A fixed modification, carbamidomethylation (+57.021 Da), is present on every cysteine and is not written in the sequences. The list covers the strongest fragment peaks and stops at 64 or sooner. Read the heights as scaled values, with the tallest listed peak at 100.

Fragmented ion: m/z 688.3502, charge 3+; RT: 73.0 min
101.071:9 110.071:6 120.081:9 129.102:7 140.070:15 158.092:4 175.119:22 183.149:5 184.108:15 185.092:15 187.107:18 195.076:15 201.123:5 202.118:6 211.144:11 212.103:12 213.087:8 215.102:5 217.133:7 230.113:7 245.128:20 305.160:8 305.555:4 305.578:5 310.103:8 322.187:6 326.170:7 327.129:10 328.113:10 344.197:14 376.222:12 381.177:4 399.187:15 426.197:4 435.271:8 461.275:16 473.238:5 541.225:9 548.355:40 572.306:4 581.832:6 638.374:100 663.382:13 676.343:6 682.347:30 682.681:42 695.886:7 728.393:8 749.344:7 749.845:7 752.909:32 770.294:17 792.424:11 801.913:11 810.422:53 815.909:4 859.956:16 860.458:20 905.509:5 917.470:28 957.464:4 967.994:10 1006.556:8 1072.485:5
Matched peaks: 175.119 -> y1+ +R, 322.187 -> y2+ +F, 435.271 -> y3+ +L, 548.355 -> y4+ +I, 663.382 -> y5+ +D, 792.424 -> y6+ +E, 905.509 -> y7+ +L, 1006.556 -> y8+ +T, 581.832 -> y9++ +R, 638.374 -> y10++ +L, 695.886 -> y11++ +D, 752.909 -> y12++ +N, 810.422 -> y13++ +D, 859.956 -> y14++ +V, 917.470 -> y15++ +D, 967.994 -> y16++ +T, 230.113 -> b2+ +QT, 158.092 -> y1-NH3+, 305.160 -> y2-NH3+, 801.913 -> y13-NH3++, 212.103 -> b2-H2O+, 213.087 -> b2-NH3+, 327.129 -> b3-H2O+, 328.113 -> b3-NH3+, 426.197 -> b4-H2O+, 541.225 -> b5-H2O+, 770.294 -> b7-H2O+, 749.344 -> b13-H2O++, 101.071 -> a1+, 202.118 -> a2+, 682.347 -> precursor-H2O+++, 682.681 -> precursor-NH3+++, 187.107 -> int(DV-CO), 215.102 -> int(DV), 120.081 -> imm(F), 749.845 -> b13-H2O++ isotope, 860.458 -> y14++ isotope
Proposed peptides:
- QTDVDNDLRTLEDILFR, high, 99%
Modified residues: none; Formula: C88H143N25O32; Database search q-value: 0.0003; From protein: Fibrinogen gamma chain (Fgg, Q8VCM7); Residues: 58-74; Species: Mus musculus; Peptide ends: one end was not made by the enzyme

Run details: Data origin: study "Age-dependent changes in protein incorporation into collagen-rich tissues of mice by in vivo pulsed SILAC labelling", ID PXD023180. Sample from Mus musculus. Experimental condition: treatment: pulsed SILAC heavy lysine diet. Cleavage enzyme: trypsin. The technique used to fragment the peptides was HCD.